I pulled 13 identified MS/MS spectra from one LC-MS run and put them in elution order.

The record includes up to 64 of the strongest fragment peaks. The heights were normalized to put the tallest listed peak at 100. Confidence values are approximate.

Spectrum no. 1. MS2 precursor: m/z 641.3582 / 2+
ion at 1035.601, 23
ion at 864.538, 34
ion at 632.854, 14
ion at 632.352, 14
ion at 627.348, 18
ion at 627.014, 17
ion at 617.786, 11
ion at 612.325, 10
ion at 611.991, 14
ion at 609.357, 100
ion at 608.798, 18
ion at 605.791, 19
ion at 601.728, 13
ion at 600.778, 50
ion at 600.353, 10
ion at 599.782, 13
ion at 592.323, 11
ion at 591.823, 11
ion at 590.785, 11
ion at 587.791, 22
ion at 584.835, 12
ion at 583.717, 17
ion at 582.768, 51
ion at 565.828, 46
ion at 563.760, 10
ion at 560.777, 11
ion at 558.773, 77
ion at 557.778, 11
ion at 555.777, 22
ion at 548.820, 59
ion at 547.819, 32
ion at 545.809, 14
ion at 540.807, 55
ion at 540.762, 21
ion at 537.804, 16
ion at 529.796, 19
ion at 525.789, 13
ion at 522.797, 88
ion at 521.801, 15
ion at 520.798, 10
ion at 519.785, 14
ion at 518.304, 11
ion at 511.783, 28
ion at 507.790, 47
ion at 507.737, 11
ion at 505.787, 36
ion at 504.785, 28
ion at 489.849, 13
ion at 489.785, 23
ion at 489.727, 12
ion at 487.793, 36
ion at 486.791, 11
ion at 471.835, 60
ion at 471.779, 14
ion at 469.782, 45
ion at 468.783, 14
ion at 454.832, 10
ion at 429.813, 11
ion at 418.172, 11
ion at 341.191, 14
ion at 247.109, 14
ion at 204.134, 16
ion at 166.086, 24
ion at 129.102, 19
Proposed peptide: VM[+15.9949]GNPKVKAHGK
Estimated probability: 90%
Other possibilities: none close
PTMs: oxidation on M2
Share of listed intensity explained: 19%
Backbone bonds with an ion: 5 of 11
Fragment annotation: 204.134 y2, 341.191 y3, 864.538 y8, 1035.601 y10, 518.304 y10++, 591.823 y11++, 247.109 b2, 418.172 b4, 129.102 y1-H2O, 609.357 parent-CH4SO++, 632.352 parent-H2O++, 592.323 y11++ 13C, 632.854 parent-H2O++ 13C

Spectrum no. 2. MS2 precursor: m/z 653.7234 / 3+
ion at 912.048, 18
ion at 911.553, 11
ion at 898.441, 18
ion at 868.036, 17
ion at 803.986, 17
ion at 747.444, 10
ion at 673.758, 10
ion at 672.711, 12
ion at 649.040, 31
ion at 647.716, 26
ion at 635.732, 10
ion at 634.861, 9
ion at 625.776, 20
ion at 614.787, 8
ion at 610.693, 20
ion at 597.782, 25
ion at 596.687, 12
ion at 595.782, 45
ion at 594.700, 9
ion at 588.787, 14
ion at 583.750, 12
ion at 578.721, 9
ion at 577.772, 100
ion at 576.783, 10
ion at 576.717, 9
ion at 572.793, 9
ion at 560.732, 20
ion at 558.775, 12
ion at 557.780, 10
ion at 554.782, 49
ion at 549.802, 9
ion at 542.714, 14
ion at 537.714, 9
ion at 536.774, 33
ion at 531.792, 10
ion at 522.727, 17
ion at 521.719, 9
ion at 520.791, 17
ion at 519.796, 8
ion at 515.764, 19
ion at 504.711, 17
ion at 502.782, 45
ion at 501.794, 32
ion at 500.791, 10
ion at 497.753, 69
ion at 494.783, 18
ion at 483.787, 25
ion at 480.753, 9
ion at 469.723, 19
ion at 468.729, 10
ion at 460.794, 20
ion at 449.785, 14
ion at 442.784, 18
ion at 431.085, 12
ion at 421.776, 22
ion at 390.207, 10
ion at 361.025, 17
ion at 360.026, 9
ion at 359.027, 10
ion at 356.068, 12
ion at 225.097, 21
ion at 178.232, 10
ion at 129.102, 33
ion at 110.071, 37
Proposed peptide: HSKIIIIKKGHAKDSQR
Estimated probability: 90%
Other possibilities: none close
PTMs: none
Share of listed intensity explained: 15%
Backbone bonds with an ion: 6 of 16
From protein: Insulin-like growth factor-binding protein 3 (IGFBP3, P17936)
Fragment annotation: 390.207 y3, 898.441 y8, 747.444 y13++, 803.986 y14++, 868.036 y15++, 911.553 y16++, 225.097 b2, 647.716 parent-H2O+++, 110.071 imm H, 912.048 y16++ 13C

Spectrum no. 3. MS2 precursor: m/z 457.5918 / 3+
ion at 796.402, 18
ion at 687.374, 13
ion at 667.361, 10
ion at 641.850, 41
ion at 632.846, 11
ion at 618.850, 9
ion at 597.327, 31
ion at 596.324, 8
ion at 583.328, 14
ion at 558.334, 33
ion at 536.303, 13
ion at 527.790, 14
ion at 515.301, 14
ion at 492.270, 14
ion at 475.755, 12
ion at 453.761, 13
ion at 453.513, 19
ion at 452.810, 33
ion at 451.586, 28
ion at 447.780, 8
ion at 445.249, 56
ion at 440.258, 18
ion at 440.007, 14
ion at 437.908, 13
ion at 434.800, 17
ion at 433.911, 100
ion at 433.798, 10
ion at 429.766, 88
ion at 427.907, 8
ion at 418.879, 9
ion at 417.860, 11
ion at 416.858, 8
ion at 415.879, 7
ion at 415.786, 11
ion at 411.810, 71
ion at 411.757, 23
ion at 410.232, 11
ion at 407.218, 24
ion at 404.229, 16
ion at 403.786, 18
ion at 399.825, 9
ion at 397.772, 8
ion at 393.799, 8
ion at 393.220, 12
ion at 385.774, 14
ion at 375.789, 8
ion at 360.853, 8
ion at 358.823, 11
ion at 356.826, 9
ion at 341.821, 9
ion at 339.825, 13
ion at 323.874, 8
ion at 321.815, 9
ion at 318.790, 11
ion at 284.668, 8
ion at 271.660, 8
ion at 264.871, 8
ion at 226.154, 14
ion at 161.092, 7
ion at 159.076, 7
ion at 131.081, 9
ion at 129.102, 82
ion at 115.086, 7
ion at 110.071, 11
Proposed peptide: ASARRAAELGARAA
Estimated probability: 99%
Other possibilities: none close
PTMs: none
Share of listed intensity explained: 36%
Backbone bonds with an ion: 9 of 13
From protein: Glutathione reductase, mitochondrial (GSR, P00390)
Fragment annotation: 161.092 y2, 445.249 y5, 558.334 y6, 687.374 y7, 433.911 y13+++, 159.076 b2, 271.660 b5++, 407.218 b8++, 492.270 b10++, 527.790 b11++, 641.850 y13-NH3++, 596.324 b6-NH3, 667.361 b7-NH3, 796.402 b8-NH3, 597.327 b12-NH3++, 632.846 b13-NH3++, 131.081 a2, 451.586 parent-H2O+++

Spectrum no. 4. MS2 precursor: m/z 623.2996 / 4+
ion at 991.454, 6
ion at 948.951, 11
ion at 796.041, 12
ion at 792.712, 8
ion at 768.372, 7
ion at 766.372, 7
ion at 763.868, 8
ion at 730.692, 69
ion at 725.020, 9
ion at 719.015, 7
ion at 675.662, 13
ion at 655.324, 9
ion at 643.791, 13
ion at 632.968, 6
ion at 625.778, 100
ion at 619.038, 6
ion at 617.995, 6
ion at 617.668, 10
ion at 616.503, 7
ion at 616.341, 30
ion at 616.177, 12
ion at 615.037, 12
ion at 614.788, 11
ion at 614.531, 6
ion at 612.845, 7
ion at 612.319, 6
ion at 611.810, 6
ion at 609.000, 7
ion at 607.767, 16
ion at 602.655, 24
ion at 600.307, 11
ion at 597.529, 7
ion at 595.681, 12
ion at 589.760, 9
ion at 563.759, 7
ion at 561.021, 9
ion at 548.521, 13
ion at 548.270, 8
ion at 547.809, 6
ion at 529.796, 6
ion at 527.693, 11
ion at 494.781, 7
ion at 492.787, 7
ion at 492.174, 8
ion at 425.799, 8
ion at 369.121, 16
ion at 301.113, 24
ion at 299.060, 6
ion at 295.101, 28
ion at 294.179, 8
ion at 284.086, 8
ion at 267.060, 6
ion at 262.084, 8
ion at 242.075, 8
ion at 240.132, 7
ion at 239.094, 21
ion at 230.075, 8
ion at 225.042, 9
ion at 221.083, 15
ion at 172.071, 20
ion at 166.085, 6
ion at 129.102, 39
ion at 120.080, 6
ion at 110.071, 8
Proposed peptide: NGEPEHIERNDAPHKNTQEKF
Estimated probability: 90%
Other possibilities: none close
PTMs: none
Share of listed intensity explained: 26%
Backbone bonds with an ion: 8 of 20
From protein: Delta(14)-sterol reductase LBR (LBR, Q14739)
Fragment annotation: 166.085 y1, 294.179 y2, 766.372 y6, 600.307 y10++, 655.324 y16+++, 730.692 y18+++, 548.270 y18++++, 792.712 y20+++, 172.071 b2, 301.113 b3, 284.086 b3-NH3, 619.038 parent-NH3++++, 110.071 imm H, 120.080 imm F, 548.521 y18++++ 13C

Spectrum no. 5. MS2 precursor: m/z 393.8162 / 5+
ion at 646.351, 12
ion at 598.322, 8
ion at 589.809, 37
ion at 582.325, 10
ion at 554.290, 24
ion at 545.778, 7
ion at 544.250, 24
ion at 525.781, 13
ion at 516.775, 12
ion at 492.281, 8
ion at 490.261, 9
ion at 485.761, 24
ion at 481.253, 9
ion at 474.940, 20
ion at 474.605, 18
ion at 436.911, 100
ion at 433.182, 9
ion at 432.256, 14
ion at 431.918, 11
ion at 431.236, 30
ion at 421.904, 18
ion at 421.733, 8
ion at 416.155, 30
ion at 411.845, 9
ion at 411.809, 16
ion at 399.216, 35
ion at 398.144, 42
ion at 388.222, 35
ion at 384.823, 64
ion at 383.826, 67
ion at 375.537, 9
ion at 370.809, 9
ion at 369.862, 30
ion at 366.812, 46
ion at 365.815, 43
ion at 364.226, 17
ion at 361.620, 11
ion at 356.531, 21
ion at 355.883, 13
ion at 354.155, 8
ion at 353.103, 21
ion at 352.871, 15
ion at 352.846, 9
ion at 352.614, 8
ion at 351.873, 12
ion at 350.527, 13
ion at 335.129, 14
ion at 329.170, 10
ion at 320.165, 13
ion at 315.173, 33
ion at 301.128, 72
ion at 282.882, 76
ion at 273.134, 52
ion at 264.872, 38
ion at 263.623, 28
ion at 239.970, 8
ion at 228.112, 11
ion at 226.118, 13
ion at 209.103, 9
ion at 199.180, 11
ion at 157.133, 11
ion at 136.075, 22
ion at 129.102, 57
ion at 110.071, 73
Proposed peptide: HYDKILAHSRIRGRDQ
Estimated probability: 90%
Other possibilities: none close
PTMs: none
Share of listed intensity explained: 43%
Backbone bonds with an ion: 6 of 15
From protein: Periostin (POSTN, Q15063)
Fragment annotation: 375.537 y9+++, 598.322 y10++, 399.216 y10+++, 436.911 y11+++, 474.605 y12+++, 301.128 b2, 416.155 b3, 544.250 b4, 329.170 b5++, 485.761 y8-NH3++, 554.290 y9-NH3++, 589.809 y10-NH3++, 646.351 y11-NH3++, 398.144 b3-H2O, 263.623 b4-H2O++, 320.165 b5-H2O++, 273.134 a2, 209.103 internal AH, 110.071 imm H, 136.075 imm Y, 474.940 y12+++ 13C

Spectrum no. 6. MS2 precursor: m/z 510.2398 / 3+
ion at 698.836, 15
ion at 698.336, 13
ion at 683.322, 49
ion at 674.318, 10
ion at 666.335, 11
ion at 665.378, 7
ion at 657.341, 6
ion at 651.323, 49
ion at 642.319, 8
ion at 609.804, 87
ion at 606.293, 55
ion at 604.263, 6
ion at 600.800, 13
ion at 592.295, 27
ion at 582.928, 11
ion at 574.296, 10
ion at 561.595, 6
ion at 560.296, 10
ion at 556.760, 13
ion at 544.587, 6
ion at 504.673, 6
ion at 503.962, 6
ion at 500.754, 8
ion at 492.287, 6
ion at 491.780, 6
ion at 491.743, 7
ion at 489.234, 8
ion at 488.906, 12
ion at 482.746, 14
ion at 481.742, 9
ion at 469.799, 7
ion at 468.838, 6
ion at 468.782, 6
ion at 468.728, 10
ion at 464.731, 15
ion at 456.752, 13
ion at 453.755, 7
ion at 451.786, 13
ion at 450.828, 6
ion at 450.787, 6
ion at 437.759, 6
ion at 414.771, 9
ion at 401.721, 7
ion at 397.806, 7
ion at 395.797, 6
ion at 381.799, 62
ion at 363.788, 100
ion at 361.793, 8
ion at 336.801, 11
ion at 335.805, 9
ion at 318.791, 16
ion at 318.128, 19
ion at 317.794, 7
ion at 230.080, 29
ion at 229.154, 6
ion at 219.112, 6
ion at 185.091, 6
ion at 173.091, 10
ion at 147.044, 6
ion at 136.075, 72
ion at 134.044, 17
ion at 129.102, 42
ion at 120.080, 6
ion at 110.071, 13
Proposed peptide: YM[+15.9949]SIRSDRSVPSD
Estimated probability: 90%
Other possibilities: none close
PTMs: oxidation on M2
Share of listed intensity explained: 41%
Backbone bonds with an ion: 5 of 12
From protein: EGF-containing fibulin-like extracellular matrix protein 1 (EFEMP1, Q12805)
Fragment annotation: 134.044 y1, 318.128 y3, 609.804 y11++, 683.322 y12++, 556.760 b9++, 606.293 b10++, 698.336 b12++, 642.319 y6-H2O, 600.800 y11-H2O++, 651.323 y12-CH4SO++, 674.318 y12-H2O++, 488.906 parent-CH4SO+++, 136.075 imm Y, 698.836 b12++ 13C

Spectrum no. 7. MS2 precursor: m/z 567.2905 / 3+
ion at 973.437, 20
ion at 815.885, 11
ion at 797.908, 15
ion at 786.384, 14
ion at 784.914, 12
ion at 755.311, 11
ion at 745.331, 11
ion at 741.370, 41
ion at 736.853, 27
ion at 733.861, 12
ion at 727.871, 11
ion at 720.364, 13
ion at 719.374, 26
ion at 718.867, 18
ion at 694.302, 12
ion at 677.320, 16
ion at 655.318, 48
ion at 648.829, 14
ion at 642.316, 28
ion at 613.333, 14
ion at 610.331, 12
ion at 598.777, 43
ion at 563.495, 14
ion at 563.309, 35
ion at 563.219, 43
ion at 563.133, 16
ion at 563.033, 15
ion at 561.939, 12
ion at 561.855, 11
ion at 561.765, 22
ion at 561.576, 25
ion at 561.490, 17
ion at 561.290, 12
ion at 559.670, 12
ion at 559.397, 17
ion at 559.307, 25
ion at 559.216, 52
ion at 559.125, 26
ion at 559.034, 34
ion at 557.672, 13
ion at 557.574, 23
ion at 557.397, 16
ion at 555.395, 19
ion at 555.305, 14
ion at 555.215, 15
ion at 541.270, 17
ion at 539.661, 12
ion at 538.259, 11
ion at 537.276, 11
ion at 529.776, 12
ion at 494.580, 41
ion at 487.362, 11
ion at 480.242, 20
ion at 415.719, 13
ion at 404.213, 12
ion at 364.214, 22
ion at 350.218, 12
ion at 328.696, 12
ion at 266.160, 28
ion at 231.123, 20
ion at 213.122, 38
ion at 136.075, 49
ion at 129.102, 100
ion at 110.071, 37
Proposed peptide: KHKVYACEVTHQGLS
Estimated probability: 99%
Other possibilities: none close
PTMs: none
Share of listed intensity explained: 26%
Backbone bonds with an ion: 11 of 14
Fragment annotation: 404.213 y4, 541.270 y5, 642.316 y6, 973.437 y9, 786.384 y14++, 266.160 b2, 328.696 b5++, 364.214 b6++, 415.719 b7++, 480.242 b8++, 529.776 b9++, 648.829 b11++, 741.370 b13++, 797.908 b14++, 561.290 parent-H2O+++, 110.071 imm H, 136.075 imm Y

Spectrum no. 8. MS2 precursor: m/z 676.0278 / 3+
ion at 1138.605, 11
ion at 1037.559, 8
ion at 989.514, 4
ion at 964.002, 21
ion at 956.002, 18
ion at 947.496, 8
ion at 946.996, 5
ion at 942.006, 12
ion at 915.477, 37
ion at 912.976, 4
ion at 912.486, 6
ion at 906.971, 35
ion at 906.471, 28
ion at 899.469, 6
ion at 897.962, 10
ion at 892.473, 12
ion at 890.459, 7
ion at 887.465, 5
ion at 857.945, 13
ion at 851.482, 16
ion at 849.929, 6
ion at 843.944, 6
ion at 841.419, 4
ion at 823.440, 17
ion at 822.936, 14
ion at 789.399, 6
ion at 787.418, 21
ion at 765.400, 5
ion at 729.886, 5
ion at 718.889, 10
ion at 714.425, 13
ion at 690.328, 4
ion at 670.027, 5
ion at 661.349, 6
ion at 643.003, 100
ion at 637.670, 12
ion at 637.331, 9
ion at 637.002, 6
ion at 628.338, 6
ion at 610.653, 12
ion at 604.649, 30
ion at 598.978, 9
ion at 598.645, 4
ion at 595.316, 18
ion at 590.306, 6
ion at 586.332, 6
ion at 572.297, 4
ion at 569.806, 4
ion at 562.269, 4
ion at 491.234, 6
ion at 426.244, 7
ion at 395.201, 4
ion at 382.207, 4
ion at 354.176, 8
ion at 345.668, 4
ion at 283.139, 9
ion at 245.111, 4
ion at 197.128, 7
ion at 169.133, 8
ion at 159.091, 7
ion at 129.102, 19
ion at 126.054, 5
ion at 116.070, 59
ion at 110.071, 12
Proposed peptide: VPGQAHAQVTWHKRGGSLP
Estimated probability: 99%
Other possibilities: none close
PTMs: none
Share of listed intensity explained: 71%
Backbone bonds with an ion: 13 of 18
From protein: Basement membrane-specific heparan sulfate proteoglycan core protein (HSPG2, P98160)
Fragment annotation: 116.070 y1, 586.332 y6, 714.425 y7, 851.482 y8, 426.244 y8++, 1037.559 y9, 1138.605 y10, 569.806 y10++, 718.889 y13++, 787.418 y14++, 822.936 y15++, 915.477 y17++, 610.653 y17+++, 964.002 y18++, 643.003 y18+++, 197.128 b2, 382.207 b4, 590.306 b6, 789.399 b8, 395.201 b8++, 989.514 b10, 899.469 b17++, 956.002 b18++, 906.471 y17-H2O++, 906.971 y17-NH3++, 572.297 b6-H2O, 890.459 b17-H2O++, 946.996 b18-H2O++, 947.496 b18-NH3++, 169.133 a2, 670.027 parent-H2O+++, 283.139 internal PGQ, 354.176 internal PGQA, 491.234 internal PGQAH, 562.269 internal PGQAHA, 110.071 imm H, 159.091 imm W, 823.440 y15++ 13C

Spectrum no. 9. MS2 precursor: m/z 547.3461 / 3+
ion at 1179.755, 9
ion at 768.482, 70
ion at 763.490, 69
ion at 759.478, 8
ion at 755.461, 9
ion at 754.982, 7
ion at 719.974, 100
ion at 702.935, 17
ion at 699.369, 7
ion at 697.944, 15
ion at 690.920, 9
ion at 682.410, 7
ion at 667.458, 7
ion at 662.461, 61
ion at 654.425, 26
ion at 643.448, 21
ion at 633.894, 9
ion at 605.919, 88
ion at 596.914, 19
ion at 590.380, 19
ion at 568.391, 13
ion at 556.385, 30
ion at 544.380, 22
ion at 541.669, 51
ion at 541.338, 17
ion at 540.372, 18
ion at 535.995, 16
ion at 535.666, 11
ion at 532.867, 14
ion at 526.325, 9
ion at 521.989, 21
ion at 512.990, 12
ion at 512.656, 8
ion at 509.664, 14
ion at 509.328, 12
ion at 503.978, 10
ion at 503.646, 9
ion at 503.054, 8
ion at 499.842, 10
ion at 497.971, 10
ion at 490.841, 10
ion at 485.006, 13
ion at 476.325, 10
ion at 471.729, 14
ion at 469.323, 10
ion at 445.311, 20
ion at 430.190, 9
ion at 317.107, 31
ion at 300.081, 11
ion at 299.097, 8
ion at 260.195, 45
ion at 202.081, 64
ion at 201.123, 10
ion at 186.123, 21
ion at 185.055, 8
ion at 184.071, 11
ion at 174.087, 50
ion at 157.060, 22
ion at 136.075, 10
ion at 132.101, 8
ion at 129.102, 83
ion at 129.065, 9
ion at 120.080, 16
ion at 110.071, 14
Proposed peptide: NSDIVIRAKVVGKKL
Estimated probability: 99%
Other possibilities: none close
PTMs: none
Share of listed intensity explained: 58%
Backbone bonds with an ion: 11 of 14
From protein: Metalloproteinase inhibitor 3 (TIMP3, P35625)
Fragment annotation: 132.101 y1, 260.195 y2, 445.311 y4, 544.380 y5, 643.448 y6, 499.842 y9++, 556.385 y10++, 605.919 y11++, 662.461 y12++, 719.974 y13++, 763.490 y14++, 509.328 y14+++, 202.081 b2, 317.107 b3, 430.190 b4, 690.920 b13++, 184.071 b2-H2O, 185.055 b2-NH3, 299.097 b3-H2O, 300.081 b3-NH3, 682.410 b13-NH3++, 174.087 a2, 541.338 parent-H2O+++, 541.669 parent-NH3+++, 186.123 internal GK, 469.323 internal IRAK, 509.664 y14+++ 13C

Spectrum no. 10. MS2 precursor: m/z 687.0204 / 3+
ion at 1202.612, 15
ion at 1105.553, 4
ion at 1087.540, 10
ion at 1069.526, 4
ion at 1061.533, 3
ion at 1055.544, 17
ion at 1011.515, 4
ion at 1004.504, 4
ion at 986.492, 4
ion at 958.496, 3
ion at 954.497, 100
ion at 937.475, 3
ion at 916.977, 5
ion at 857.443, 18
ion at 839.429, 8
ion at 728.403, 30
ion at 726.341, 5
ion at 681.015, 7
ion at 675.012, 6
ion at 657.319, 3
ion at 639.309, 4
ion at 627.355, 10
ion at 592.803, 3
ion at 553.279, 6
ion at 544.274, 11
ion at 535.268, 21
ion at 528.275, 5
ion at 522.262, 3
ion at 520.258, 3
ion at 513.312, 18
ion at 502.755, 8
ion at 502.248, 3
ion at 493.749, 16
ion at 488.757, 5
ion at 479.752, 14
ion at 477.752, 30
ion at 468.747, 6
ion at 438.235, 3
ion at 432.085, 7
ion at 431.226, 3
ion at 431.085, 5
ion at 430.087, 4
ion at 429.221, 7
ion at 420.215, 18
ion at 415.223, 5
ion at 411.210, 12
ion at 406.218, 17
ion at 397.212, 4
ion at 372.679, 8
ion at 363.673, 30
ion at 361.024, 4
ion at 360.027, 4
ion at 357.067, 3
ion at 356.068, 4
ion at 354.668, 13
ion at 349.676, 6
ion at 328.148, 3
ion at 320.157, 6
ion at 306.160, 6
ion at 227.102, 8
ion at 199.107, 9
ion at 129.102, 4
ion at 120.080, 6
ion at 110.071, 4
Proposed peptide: EPHRHSIFTPETNPRAGL
Estimated probability: 99%
Other possibilities: none close
PTMs: none
Share of listed intensity explained: 70%
Backbone bonds with an ion: 11 of 17
From protein: Plasminogen (PLG, P00747)
Fragment annotation: 513.312 y5, 627.355 y6, 728.403 y7, 954.497 y9, 477.752 y9++, 1055.544 y10, 528.275 y10++, 916.977 y16++, 227.102 b2, 520.258 b4, 657.319 b5, 372.679 b6++, 429.221 b7++, 1004.504 b8, 502.755 b8++, 1105.553 b9, 553.279 b9++, 1202.612 b10, 937.475 y9-NH3, 468.747 y9-H2O++, 502.248 b4-H2O, 639.309 b5-H2O, 320.157 b5-H2O++, 726.341 b6-H2O, 363.673 b6-H2O++, 839.429 b7-H2O, 420.215 b7-H2O++, 986.492 b8-H2O, 493.749 b8-H2O++, 1087.540 b9-H2O, 544.274 b9-H2O++, 592.803 b10-H2O++, 199.107 a2, 681.015 parent-H2O+++, 328.148 internal TPE, 431.226 internal HRH, 110.071 imm H, 120.080 imm F

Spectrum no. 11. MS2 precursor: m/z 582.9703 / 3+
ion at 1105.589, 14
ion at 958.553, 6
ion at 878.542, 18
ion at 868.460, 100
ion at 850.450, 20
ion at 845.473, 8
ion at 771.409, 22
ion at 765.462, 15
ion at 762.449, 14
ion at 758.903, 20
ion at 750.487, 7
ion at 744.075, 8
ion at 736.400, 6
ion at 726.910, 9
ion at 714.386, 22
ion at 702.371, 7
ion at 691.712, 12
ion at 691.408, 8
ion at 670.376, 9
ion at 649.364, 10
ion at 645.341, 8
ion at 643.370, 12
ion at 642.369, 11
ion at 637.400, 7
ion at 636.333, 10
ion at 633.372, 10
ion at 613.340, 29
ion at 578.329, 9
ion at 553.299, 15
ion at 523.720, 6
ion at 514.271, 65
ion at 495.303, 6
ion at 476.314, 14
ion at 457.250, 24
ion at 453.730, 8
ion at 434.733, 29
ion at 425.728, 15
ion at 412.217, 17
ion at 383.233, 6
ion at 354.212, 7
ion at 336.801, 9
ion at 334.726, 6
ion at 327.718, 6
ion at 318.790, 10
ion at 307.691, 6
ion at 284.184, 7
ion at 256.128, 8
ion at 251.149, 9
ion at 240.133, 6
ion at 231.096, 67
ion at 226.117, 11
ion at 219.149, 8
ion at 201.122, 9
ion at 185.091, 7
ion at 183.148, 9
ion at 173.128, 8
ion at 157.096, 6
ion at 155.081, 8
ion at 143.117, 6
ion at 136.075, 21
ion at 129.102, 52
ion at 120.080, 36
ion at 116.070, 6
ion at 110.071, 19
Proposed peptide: IHSTRIHIM[+15.9949]PSLNPD
Estimated probability: 90%
Other possibilities: none close
PTMs: oxidation on M9
Share of listed intensity explained: 18%
Backbone bonds with an ion: 6 of 14
From protein: Carboxypeptidase E (CPE, P16870)
Fragment annotation: 231.096 y2, 251.149 b2, 845.473 b7, 958.553 b8, 1105.589 b9, 553.299 b9++, 645.341 b11++, 758.903 b13++, 636.333 b11-H2O++, 110.071 imm H
Probable second peptide in the scan: IPQKIAVQPGTVGPQGR, 3+, precursor 582.67. Ions: 457.250 y4, 514.271 y5, 613.340 y6, 714.386 y7, 750.487 b7, 771.409 y8, 868.460 y9, 878.542 b8

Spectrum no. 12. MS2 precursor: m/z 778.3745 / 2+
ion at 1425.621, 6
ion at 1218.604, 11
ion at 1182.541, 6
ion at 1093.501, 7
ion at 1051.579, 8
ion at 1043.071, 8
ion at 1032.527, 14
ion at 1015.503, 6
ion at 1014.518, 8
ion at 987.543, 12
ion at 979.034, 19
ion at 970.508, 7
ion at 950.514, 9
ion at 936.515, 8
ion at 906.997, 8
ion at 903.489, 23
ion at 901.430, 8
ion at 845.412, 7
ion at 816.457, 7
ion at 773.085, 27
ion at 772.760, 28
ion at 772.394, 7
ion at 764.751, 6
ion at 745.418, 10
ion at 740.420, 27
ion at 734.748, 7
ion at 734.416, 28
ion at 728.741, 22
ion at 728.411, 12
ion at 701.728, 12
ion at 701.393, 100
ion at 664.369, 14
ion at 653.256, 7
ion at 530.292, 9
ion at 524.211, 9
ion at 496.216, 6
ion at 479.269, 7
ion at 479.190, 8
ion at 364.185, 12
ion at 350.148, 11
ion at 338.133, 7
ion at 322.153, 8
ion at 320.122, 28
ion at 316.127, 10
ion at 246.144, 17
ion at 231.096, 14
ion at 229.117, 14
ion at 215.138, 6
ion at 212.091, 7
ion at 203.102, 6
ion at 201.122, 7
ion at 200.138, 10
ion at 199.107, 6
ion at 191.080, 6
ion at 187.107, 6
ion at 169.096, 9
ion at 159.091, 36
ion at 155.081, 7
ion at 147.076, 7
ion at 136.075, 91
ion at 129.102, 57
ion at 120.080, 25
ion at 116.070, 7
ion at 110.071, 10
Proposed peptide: SSYWESAKTAAQNL
Estimated probability: 99%
Other possibilities: none close
PTMs: none
Share of listed intensity explained: 34%
Backbone bonds with an ion: 7 of 13
From protein: Apolipoprotein C-II (APOC2, P02655)
Fragment annotation: 246.144 y2, 745.418 y7, 816.457 y8, 903.489 y9, 1032.527 y10, 1218.604 y11, 338.133 b3, 524.211 b4, 653.256 b5, 1182.541 b11, 229.117 y2-NH3, 1014.518 y10-H2O, 1015.503 y10-NH3, 320.122 b3-H2O, 1093.501 b10-H2O, 147.076 a2, 496.216 a4, 479.190 internal YWE, 136.075 imm Y, 159.091 imm W

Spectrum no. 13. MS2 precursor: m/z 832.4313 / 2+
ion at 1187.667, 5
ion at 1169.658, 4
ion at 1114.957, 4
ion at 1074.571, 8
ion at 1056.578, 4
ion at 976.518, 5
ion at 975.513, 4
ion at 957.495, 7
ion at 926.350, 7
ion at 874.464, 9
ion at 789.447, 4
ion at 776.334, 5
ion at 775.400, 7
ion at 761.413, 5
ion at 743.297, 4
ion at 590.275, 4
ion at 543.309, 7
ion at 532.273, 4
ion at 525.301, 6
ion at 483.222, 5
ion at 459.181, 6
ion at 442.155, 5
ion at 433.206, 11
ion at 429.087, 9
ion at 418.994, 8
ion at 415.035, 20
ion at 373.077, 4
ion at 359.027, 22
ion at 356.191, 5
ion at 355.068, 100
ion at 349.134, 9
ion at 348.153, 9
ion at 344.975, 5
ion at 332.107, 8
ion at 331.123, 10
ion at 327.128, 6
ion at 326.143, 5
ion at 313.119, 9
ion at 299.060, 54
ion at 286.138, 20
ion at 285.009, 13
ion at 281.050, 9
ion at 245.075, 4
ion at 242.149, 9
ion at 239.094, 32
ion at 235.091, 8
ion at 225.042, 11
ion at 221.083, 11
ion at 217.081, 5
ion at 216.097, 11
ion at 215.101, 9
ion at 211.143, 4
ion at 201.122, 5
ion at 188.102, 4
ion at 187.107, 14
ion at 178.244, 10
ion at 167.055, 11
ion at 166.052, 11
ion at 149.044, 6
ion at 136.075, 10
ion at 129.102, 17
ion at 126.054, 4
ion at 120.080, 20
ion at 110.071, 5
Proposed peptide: DVAFVKDVTVLQNTD
Estimated probability: 99%
Other possibilities: none close
PTMs: none
Share of listed intensity explained: 27%
Backbone bonds with an ion: 11 of 14
From protein: Lactotransferrin (LTF, P02788)
Fragment annotation: 235.091 y2, 349.134 y3, 590.275 y5, 215.101 b2, 286.138 b3, 433.206 b4, 532.273 b5, 775.400 b7, 874.464 b8, 975.513 b9, 1074.571 b10, 1187.667 b11, 217.081 y2-H2O, 331.123 y3-H2O, 332.107 y3-NH3, 459.181 y4-H2O, 957.495 b9-H2O, 1056.578 b10-H2O, 1169.658 b11-H2O, 187.107 a2, 356.191 internal LQN, 120.080 imm F

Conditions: The sample comes from Homo sapiens. Sample details: material: tumor tissue; clinical group: clear cell renal cell carcinoma; extract: HLA class II peptides (Tü39 and L243 immunoprecipitation). The workflow contained no protease digestion step. Spectra from LTQ Orbitrap, fragmentation method HCD.